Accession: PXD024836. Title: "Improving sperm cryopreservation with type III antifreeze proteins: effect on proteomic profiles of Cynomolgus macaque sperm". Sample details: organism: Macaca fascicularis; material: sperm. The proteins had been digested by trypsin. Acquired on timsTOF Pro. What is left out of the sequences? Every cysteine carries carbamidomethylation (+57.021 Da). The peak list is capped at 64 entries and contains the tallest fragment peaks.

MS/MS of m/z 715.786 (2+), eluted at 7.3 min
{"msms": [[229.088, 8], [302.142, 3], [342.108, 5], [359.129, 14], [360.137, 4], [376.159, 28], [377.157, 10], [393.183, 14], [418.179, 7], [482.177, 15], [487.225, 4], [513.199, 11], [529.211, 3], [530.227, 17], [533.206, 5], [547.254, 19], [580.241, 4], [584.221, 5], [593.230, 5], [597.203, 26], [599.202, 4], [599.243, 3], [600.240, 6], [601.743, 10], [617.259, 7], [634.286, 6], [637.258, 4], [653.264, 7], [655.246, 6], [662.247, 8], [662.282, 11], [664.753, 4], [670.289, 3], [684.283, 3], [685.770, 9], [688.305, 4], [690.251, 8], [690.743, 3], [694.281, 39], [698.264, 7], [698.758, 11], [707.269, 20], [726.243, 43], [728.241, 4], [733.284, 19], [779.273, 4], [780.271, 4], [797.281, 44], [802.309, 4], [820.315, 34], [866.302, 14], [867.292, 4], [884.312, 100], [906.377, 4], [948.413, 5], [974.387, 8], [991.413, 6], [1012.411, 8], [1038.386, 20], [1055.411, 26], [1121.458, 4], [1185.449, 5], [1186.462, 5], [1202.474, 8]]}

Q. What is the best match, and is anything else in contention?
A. NNFK(carb)SAEDCM(ox)R - very likely

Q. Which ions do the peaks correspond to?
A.
b2: 229.088
b3-NH3: 359.129
b3: 376.159
y3-CH4SO: 418.179
y3: 482.177
b4-NH3: 530.227
y4-CH4SO: 533.206
b4: 547.254
y9-NH3²⁺: 593.230
y4: 597.203
y9²⁺: 601.743
b5-NH3: 617.259
b5: 634.286
y5-CH4SO: 662.247
precursor-NH3²⁺: 707.269
y5: 726.243
y6-CH4SO: 733.284
y6-H2O: 779.273
y6: 797.281
y7-CH4SO: 820.315
y7-H2O: 866.302
y7-NH3: 867.292
y7: 884.312
y8-CH4SO: 991.413
y8-NH3: 1038.386
y8: 1055.411
y9-NH3: 1185.449
y9-NH3 13C: 1186.462
y9: 1202.474

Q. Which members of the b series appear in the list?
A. b2, b3, b4 and b5.